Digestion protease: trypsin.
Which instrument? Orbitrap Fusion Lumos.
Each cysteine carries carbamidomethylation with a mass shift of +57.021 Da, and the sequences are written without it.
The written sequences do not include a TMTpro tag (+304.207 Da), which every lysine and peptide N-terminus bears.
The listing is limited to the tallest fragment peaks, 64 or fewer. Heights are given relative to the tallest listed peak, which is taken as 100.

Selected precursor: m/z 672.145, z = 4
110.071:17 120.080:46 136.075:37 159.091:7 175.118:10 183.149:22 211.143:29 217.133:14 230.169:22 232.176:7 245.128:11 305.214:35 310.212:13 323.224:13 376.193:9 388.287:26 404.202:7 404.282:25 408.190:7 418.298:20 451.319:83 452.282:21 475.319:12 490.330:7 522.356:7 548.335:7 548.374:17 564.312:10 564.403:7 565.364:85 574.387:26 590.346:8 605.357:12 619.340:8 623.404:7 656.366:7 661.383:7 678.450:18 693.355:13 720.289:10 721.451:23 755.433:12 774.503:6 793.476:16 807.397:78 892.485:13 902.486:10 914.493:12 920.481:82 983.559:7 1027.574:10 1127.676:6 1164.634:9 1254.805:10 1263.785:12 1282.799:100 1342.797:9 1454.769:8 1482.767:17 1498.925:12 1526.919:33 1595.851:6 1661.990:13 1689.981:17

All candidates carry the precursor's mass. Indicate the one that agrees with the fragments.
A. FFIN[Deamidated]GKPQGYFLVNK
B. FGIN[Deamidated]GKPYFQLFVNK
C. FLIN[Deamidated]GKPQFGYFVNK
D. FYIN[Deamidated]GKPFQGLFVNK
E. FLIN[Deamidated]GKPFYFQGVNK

The answer is E, FLIN[Deamidated]GKPFYFQGVNK. The counts of b and y ions that match are 3 for A, 3 for B, 6 for C, 3 for D and 9 for E.

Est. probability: 99%
Interpreted peaks:
120.080  immonium F
136.075  immonium Y
305.214  tag ion
408.190  internal PFY
451.319  y1
452.282  b1
548.335  y2-NH3
565.364  b2
605.357  internal N[Deamidated]GK
678.450  b3
721.451  y4
793.476  b4
1254.805  a6
1282.799  b6
1498.925  a8
1526.919  b8
1661.990  a9
1689.981  b9